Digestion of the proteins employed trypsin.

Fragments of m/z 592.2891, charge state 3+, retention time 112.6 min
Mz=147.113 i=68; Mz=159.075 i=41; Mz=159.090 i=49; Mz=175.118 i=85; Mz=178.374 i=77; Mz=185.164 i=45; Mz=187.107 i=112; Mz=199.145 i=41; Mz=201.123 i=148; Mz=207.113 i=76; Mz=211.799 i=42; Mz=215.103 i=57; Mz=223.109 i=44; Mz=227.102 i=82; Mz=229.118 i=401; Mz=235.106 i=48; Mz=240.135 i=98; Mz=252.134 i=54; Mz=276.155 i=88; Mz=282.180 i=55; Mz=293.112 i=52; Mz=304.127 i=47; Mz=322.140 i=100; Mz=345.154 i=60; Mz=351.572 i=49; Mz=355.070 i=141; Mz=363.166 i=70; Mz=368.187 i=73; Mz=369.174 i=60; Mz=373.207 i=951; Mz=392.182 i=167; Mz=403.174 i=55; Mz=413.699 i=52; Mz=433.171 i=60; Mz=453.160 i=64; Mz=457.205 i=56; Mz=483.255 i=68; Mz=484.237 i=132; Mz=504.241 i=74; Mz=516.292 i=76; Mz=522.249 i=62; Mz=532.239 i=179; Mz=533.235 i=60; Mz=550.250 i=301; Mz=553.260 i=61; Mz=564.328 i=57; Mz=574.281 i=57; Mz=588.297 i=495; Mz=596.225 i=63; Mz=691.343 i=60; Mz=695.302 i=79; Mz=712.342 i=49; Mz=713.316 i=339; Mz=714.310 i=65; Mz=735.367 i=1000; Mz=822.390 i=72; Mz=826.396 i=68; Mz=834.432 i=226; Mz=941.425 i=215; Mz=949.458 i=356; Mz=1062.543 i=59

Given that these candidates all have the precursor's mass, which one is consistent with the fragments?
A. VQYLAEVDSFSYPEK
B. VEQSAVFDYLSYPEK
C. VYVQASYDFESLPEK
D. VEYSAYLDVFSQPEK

Answer: D

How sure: 99%
Peak identities:
735.367  y6
373.207  y3
588.297  y5
229.118  b2
949.458  y8
713.316  b6
550.250  b5
834.432  y7
941.425  b8
532.239  b5-H2O
392.182  b3
201.123  a2
484.237  y4-NH3
187.107  y3(2+)
322.140  YSA internal
276.155  y2
227.102  PE internal
695.302  b6-H2O
207.113  AY-CO internal
368.187  y6(2+)
363.166  FSQ internal
826.396  b7
147.113  y1
483.255  y4-H2O
345.154  FSQ-H2O internal
1062.543  y9
215.103  DV internal
293.112  EY internal
235.106  AY internal
304.127  YSA-H2O internal
159.075  SA internal